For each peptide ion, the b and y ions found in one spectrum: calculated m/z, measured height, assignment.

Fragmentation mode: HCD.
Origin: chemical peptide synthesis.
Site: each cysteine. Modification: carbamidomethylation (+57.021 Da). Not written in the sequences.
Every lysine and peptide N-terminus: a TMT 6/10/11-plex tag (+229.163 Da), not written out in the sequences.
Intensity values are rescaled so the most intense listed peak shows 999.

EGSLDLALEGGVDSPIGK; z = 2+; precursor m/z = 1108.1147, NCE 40
359.213	180	b1
376.276	190	y1
416.234	80	b2
433.297	490	y2
503.266	200	b3
546.381	40	y3
616.350	110	b4
643.434	350	y4
730.466	340	y5
731.377	999	b5
844.461	360	b6
845.493	140	y6
915.498	460	b7
944.561	20	y7
1001.583	50	y8
1028.583	140	b8
1058.604	110	y9
1157.625	100	b9
1187.647	60	y10
1214.647	40	b10
1271.668	60	b11
1300.731	40	y11
1370.736	30	b12
1371.768	60	y12
1484.852	30	y13
1485.763	70	b13

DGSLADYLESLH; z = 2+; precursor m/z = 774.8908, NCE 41
156.077	999	y1
269.161	90	y2
345.197	480	b1
356.193	60	y3
402.219	20	b2
485.235	20	y4
489.251	70	b3
602.335	130	b4
673.372	90	b5
788.399	749	b6
951.462	280	b7
1064.546	60	b8
1193.589	50	b9
1280.621	20	b10

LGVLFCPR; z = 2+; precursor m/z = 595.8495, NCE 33
175.119	192	y1
272.172	384	y2
343.254	948	b1
400.276	295	b2
432.202	128	y3
499.344	563	b3
579.271	243	y4
612.428	884	b4
692.355	359	y5
759.497	704	b5
791.423	128	y6
848.445	999	y7
919.527	666	b6